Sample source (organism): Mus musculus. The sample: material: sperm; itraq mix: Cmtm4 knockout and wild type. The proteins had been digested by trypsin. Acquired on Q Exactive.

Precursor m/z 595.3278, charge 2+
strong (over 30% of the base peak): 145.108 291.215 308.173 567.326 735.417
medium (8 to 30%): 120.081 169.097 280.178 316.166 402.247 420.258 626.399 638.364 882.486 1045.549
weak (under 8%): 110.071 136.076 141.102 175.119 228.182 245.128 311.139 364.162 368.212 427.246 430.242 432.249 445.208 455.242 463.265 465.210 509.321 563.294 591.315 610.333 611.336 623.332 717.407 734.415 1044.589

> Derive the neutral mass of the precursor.
Computed: 1188.641 Da. Method: (m/z − 1.00728) × 2.

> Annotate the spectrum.
291.22: y1 +K(+144.10)
420.26: y2 +E
567.33: y3 +F
638.36: y4 +A
735.42: y5 +P
368.21: y5(2+)
882.49: y6 +F
308.17: b1 +(+144.10)-Y
455.24: b2 +F
623.33: b4 +PA
402.25: y2-H2O
717.41: y5-H2O
280.18: a1
427.25: a2
141.10: internal PA-CO
169.10: internal PA
245.13: internal FP
316.17: internal FPA
445.21: internal PAFE
120.08: imm F
136.08: imm Y
145.11: cleaved tag

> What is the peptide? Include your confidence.
(+144.10)-YFPAFEK(+144.10), 99%

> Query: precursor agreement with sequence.
Against the calculated m/z of 595.3284, the error is -1.0 ppm.

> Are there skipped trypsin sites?
Zero.

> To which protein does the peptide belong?
Glutathione S-transferase A3 (Gsta3, P30115), residues 132 to 138.

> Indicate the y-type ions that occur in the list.
y1, y2, y3, y4, y5 and y6.